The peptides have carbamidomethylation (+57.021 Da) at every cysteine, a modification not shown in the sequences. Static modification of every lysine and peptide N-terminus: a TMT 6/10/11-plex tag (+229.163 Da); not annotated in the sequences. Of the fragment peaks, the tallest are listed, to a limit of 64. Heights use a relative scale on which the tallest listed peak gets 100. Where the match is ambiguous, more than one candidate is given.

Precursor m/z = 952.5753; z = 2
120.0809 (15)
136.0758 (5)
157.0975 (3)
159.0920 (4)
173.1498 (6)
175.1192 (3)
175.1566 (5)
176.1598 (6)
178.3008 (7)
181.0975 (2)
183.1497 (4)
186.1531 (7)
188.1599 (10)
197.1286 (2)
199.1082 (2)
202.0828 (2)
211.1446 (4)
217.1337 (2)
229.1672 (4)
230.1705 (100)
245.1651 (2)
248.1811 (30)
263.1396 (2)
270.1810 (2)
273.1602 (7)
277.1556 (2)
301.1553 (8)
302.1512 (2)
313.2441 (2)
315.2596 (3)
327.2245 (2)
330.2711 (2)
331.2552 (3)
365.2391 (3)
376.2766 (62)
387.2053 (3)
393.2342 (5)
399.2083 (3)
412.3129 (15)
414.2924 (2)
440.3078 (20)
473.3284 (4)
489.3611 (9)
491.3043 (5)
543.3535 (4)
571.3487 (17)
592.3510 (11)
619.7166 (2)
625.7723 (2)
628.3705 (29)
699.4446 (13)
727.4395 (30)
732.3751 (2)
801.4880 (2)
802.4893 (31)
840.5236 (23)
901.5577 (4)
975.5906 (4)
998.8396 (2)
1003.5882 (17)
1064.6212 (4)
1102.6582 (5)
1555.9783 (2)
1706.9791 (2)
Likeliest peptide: PLMGVIYVPLTDK
Reliability: 99%
Modified residues: only the fixed ones; Monoisotopic mass: 1903.1258 Da; Precursor error: +5.4 ppm; Intensity explained: 70%; Observed mass: 1903.136 Da; Order not fixed by the main ion series: P9-L10
Fragment ions:
376.2766  y1 +K
491.3043  y2 +D
592.3510  y3 +T
802.4893  y5 +PL
901.5577  y6 +V
1064.6212  y7 +Y
327.2245  b1 +P
440.3078  b2 +L
571.3487  b3 +M
628.3705  b4 +G
727.4395  b5 +V
840.5236  b6 +I
1003.5882  b7 +Y
1102.6582  b8 +V
412.3129  a2
543.3535  a3
699.4446  a5
975.5906  a7
157.0975  internal GV
183.1497  internal PL-CO
197.1286  internal VP
211.1446  internal PL
263.1396  internal YV
270.1810  internal GVI
277.1556  internal IY
136.0758  immonium Y
230.1705  tag ion

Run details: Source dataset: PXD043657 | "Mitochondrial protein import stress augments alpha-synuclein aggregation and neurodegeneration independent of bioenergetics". Source species: Mus musculus. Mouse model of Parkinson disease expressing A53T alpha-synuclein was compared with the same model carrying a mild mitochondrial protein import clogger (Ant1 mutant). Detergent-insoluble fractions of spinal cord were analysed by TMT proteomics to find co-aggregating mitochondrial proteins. The sample: material: spinal cord, Triton X-100 insoluble fraction; extract: 0.5% Triton X-100 insoluble fraction. Proteolytic enzyme: trypsin. The instrument used was Orbitrap Fusion Lumos.